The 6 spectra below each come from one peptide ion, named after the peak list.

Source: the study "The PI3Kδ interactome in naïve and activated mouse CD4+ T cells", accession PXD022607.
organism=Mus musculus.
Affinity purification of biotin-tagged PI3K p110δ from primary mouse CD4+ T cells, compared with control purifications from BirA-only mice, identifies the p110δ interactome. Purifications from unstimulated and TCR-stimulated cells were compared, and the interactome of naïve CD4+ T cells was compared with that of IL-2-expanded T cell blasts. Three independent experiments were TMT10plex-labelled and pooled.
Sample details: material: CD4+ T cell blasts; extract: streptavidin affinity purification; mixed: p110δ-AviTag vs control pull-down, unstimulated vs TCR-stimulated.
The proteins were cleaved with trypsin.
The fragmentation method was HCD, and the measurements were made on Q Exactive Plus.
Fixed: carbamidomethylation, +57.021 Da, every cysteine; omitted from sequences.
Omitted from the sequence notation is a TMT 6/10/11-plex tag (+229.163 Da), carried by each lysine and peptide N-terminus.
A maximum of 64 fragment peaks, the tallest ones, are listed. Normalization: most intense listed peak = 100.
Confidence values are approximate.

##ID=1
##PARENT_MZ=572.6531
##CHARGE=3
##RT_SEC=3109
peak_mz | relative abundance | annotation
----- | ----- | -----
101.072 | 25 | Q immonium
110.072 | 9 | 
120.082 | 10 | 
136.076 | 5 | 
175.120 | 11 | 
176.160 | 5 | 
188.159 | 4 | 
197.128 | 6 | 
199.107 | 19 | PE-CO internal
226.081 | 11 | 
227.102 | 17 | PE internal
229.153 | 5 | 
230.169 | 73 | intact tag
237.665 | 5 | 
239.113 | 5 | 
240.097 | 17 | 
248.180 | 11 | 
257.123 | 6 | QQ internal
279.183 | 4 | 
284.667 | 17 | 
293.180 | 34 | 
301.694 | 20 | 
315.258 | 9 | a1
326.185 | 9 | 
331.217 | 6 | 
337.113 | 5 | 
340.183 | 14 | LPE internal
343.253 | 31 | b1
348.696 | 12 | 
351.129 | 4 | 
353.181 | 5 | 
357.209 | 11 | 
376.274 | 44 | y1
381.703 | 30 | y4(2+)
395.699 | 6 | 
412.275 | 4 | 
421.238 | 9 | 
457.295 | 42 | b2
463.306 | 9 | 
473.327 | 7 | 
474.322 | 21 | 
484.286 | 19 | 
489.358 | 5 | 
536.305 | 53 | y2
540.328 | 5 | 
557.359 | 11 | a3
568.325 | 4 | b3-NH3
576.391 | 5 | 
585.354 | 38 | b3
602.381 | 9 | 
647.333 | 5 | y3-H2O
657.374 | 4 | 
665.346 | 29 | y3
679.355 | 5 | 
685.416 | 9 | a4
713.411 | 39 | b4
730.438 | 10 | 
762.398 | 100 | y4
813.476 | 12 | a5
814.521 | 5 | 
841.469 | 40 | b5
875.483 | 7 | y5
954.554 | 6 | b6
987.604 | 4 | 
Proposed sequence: LNQQQLPECK 99%
Molecular formula: C68[13C]8H128N18[15N]2O22S
Matched intensity: 65%
Protein: 28S rRNA (uridine-N(3))-methyltransferase (Spout1, Q3UHX9)
Observed mass: 1714.937 Da

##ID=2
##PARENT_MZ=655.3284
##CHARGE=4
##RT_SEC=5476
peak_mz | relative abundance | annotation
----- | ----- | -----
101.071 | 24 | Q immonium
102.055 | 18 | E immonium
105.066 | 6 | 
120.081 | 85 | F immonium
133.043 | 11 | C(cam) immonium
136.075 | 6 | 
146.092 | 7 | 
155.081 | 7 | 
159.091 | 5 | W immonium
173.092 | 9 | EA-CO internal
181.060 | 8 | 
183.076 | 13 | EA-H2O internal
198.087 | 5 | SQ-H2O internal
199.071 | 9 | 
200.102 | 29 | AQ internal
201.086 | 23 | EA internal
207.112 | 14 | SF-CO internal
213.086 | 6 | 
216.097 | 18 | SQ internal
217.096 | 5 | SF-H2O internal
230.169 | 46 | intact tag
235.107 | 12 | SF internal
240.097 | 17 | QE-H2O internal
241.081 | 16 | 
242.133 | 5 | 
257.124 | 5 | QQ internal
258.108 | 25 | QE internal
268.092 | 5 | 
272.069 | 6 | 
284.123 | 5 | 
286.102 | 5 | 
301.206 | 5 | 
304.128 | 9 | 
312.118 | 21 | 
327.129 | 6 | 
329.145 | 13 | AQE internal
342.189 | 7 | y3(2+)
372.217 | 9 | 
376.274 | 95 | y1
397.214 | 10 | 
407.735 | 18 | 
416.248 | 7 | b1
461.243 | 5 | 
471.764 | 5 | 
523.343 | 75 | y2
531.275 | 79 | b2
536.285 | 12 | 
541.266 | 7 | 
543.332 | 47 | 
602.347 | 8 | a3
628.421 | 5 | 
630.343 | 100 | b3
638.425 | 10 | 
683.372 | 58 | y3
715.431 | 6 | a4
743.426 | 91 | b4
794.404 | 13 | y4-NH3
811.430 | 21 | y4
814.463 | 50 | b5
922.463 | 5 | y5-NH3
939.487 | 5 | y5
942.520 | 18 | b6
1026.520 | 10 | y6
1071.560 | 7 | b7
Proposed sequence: WDVLAQEAESSFSQQCFK 99%
Molecular formula: C111[13C]8H178N26[15N]2O36S
Matched intensity: 80%
Protein: 2'-5'-oligoadenylate synthase 3 (Oas3, Q8VI93)
Observed mass: 2617.284 Da

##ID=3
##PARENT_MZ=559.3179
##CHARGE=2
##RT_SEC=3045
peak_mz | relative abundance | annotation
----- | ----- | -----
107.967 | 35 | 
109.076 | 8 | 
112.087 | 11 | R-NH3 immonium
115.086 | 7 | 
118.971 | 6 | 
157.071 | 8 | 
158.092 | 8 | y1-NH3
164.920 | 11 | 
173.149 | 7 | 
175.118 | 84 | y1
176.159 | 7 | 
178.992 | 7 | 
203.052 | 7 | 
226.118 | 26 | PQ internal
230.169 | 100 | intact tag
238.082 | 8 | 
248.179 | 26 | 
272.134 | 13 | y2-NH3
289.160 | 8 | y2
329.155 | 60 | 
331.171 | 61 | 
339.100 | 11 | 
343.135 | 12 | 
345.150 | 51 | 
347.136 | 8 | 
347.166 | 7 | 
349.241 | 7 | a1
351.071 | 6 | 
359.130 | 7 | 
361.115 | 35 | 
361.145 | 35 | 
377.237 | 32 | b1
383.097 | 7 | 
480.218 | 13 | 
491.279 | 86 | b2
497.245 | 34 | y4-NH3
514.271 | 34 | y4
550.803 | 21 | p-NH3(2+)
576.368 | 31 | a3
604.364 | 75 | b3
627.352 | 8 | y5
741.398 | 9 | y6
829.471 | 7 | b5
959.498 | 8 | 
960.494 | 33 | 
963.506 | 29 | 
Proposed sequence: FNLPQNR 99%
Molecular formula: C47[13C]4H81N14[15N]O13
Matched intensity: 53%
Protein: FMR1-interacting protein NUFIP1 (Nufip1, Q9QXX8)
Observed mass: 1116.621 Da

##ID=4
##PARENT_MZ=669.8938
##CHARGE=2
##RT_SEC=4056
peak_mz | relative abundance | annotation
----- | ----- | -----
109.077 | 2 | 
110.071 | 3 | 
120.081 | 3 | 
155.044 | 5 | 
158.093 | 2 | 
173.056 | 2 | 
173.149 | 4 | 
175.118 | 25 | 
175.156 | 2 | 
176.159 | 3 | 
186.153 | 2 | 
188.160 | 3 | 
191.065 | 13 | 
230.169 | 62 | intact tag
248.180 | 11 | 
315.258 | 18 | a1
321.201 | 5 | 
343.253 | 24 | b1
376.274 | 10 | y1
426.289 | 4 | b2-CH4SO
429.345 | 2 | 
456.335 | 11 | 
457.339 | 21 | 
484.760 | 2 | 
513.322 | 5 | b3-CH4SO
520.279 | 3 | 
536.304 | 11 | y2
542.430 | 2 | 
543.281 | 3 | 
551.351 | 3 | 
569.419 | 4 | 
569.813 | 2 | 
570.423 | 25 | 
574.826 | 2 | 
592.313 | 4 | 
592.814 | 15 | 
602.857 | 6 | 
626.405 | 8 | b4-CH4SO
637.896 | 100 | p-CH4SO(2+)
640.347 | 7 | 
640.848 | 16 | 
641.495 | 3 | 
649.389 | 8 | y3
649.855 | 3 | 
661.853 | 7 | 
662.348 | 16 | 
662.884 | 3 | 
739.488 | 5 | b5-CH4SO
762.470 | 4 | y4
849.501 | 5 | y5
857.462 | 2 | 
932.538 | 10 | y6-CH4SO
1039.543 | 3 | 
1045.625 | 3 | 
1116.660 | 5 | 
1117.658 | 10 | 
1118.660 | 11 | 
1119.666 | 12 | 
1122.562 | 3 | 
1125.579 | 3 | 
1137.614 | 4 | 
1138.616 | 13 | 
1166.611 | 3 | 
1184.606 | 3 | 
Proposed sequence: LM[Oxidation]SLLCK 90%
Molecular formula: C53[13C]8H109N11[15N]2O15S2
Matched intensity: 46%
Observed mass: 1337.773 Da

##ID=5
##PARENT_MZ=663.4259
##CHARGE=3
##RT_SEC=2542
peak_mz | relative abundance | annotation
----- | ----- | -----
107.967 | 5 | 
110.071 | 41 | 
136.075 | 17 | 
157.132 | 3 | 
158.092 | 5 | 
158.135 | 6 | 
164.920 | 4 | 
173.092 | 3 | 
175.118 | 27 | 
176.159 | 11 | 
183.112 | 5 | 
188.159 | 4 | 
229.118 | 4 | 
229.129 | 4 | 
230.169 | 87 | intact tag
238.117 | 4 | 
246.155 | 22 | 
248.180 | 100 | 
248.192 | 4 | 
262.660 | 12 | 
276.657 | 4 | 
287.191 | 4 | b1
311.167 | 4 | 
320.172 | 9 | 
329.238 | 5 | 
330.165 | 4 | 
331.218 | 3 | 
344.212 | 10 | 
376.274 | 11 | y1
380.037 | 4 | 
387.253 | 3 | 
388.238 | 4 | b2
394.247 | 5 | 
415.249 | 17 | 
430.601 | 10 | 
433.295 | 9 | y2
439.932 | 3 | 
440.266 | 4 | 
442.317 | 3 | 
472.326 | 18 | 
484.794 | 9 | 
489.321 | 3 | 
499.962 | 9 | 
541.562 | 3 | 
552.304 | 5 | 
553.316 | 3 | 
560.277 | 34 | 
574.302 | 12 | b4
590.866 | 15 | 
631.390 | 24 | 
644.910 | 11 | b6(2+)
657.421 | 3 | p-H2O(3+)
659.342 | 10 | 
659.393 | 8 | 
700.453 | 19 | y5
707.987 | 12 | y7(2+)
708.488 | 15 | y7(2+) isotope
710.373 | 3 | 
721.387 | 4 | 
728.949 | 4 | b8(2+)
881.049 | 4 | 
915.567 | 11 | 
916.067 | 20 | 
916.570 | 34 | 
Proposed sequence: GTADKKPAVGK 90%
Molecular formula: C78[13C]16H162N18[15N]4O23
Matched intensity: 25%
Protein: Large ribosomal subunit protein uL4 (Rpl4, Q9D8E6)
Observed mass: 1987.256 Da

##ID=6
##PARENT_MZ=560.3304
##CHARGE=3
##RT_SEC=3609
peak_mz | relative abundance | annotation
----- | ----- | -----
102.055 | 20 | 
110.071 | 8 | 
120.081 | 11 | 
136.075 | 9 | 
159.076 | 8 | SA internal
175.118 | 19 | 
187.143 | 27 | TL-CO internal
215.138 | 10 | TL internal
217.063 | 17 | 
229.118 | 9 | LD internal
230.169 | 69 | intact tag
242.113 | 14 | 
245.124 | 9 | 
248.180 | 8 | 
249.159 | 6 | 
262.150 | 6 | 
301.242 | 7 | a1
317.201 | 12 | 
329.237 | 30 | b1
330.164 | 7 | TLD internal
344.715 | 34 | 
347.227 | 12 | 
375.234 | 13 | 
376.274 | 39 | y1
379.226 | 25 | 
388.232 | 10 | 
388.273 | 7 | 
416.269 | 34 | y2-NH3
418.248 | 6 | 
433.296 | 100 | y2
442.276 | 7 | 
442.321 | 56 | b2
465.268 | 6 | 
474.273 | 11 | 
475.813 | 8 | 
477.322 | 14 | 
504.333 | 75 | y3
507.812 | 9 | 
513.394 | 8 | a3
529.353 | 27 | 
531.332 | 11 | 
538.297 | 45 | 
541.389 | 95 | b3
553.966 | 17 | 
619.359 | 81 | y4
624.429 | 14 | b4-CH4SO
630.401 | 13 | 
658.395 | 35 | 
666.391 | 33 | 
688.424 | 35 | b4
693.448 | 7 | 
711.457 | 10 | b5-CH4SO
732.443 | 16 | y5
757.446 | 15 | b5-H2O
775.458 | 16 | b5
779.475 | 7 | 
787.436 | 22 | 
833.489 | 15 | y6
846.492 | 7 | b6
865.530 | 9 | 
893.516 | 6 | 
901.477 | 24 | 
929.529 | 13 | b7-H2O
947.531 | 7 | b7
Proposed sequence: VIVM[Oxidation]SATLDAGK 99%
Molecular formula: C68[13C]8H133N15[15N]2O22S
Matched intensity: 59%
Protein: ATP-dependent RNA helicase DHX15 (Dhx15, O35286)
Observed mass: 1677.969 Da